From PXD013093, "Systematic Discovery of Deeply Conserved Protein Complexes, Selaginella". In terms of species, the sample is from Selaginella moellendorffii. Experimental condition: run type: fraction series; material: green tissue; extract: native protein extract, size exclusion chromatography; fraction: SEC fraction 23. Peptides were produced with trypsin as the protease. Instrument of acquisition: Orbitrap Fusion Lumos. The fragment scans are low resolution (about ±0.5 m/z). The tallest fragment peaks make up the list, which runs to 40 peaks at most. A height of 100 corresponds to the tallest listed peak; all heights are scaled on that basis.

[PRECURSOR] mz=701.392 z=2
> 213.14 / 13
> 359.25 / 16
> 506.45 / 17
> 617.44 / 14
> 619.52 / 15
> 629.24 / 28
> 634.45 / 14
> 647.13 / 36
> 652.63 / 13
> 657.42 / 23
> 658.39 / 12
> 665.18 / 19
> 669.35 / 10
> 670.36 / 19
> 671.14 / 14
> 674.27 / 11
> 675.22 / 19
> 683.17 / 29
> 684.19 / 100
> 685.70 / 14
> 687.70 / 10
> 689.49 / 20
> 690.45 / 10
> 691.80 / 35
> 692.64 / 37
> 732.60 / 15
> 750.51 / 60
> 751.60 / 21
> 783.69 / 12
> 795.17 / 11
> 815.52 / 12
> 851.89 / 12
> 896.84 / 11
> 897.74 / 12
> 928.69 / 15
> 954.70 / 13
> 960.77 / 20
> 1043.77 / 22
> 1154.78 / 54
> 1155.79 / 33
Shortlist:
1. ITAGVDILLM(ox)PSR, probability 0.90
Mods: oxidation on M10 | Molecular formula: C61H108N16O19S | Calculated monoisotopic mass: 1400.7697 Da | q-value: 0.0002 | Source protein: starch synthase (SS2, D8SHA3) | Organism: Selaginella moellendorffii | Observed mass: 1400.769 Da | Order not shown by the fragments: I1-V5, D6-I7, P11-R13
Peak identities:
692.64 parent-H2O²⁺
1043.77 b10
960.77 y8
506.45 y4
359.25 y3
619.52 y5
732.60 y6
652.63 b7-H2O
783.69 b8
896.84 b9